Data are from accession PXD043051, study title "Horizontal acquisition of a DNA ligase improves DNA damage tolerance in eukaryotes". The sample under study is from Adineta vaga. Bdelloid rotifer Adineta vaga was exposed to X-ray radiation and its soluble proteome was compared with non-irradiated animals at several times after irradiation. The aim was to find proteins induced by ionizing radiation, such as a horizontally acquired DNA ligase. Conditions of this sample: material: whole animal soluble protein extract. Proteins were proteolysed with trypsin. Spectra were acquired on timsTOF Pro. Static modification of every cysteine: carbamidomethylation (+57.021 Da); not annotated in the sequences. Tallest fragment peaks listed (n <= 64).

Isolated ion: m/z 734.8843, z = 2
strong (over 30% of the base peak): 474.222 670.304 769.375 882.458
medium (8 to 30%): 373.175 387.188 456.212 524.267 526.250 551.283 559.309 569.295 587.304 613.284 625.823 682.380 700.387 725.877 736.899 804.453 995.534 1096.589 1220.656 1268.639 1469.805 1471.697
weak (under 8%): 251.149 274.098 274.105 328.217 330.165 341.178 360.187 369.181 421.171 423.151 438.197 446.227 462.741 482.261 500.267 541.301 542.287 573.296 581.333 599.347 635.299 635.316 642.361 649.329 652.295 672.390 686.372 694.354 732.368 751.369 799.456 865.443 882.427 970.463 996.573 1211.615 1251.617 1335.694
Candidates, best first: {"SLGDTILVGSYDTK": "99%"}
Theoretical neutral mass: 1467.7457 Da
Precursor mass error: +5.7 ppm
Share of listed intensity explained: 73%
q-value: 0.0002
Ions assigned: 526.250 (y4); 613.284 (y5 +S); 670.304 (y6 +G); 769.375 (y7 +V); 882.458 (y8 +L); 995.534 (y9 +I); 1096.589 (y10 +T); 1211.615 (y11 +D); 1268.639 (y12 +G); 373.175 (b4); 474.222 (b5 +T); 587.304 (b6 +I); 700.387 (b7 +L); 799.456 (b8 +V); 652.295 (y6-H2O); 751.369 (y7-H2O); 1251.617 (y12-NH3); 625.823 (y12-H2O^2+); 456.212 (b5-H2O); 569.295 (b6-H2O); 682.380 (b7-H2O); 446.227 (a5); 559.309 (a6); 672.390 (a7); 725.877 (p-H2O^2+); 274.105 (internal GDT); 330.165 (internal DTI); 387.188 (internal LGDT); 423.151 (internal GSYD)